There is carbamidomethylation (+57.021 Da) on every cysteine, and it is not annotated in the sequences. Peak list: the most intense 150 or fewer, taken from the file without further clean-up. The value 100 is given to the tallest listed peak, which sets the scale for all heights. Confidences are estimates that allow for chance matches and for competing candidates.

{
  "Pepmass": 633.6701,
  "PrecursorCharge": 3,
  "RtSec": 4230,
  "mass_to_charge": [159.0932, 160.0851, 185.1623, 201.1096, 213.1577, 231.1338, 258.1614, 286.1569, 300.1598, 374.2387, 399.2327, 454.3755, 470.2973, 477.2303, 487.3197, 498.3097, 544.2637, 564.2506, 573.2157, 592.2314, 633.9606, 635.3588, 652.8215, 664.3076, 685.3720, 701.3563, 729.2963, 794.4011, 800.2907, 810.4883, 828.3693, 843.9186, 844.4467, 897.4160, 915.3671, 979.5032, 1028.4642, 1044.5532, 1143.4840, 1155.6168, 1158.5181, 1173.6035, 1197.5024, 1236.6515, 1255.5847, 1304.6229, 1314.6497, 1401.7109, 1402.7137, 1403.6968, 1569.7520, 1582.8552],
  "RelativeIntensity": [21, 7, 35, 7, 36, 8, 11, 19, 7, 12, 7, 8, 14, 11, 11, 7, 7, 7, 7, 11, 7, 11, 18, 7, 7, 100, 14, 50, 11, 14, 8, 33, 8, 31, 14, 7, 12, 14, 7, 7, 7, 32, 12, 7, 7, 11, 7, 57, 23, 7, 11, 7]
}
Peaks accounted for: 374.2387 y3, 487.3197 y4, 1044.5532 y8, 1173.6035 y9, 1304.6229 y10, 652.8215 y10(2+), 1401.7109 y11, 701.3563 y11(2+), 794.4011 y12(2+), 843.9186 y13(2+), 213.1577 b2, 498.3097 b4, 470.2973 y4-NH3, 1155.6168 y9-H2O, 1569.7520 y12-H2O, 185.1623 a2, 729.2963 internal PMEFSH, 159.0932 imm(W), 1402.7137 y11 M+1
Putative peptide: VLVWPMEFSHWLNLK (99%)
Mods: none; Chemical formula: C93H135N21O20S; Calculated mass: 1897.9913 Da; Precursor mass error: -1.5 ppm; Explained intensity: 61%; From protein: UDP-glucuronosyltransferase (Ugt2b34, Q8K154); Order taken from the database: V1-L2, F8-W11, N13-K15

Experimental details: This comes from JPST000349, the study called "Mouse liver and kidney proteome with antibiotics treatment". The sample under study is from Mus musculus. Enzyme used for proteolysis: trypsin. The experiment used TripleTOF 5600 as its mass spectrometer.